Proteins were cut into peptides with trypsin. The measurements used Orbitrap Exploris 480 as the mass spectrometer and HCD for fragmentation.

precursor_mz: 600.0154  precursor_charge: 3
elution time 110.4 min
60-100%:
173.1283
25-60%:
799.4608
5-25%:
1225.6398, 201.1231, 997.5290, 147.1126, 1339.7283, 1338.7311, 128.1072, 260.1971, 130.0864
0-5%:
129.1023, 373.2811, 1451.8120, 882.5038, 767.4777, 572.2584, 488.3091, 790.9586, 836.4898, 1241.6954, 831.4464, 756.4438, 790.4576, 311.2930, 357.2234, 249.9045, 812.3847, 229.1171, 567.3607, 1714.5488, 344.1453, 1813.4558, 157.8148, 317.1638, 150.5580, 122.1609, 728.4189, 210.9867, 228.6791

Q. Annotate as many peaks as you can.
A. 129.10 y1-H2O, 130.09 y1-NH3, 147.11 y1, 173.13 a2, 201.12 b2, 229.12 LD internal, 260.20 y2, 344.15 LDD internal, 357.22 SLR internal, 373.28 y3, 488.31 y4, 767.48 b7, 790.46 y14-H2O^2, 790.96 y14-H2O^2 13C, 799.46 y14^2, 831.45 y7, 1241.70 y11

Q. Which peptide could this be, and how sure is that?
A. SISLRPLSLDDLDLLK
ID confidence: confident
Next best: none found

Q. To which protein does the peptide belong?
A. Uncharacterized protein LOC113496305 (LOC113496305, A0A7E5VSC8), residues 552 to 567.

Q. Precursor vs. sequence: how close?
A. The m/z calculates to 600.0155, so the error is -0.2 ppm.

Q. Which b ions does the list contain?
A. b2 and b7.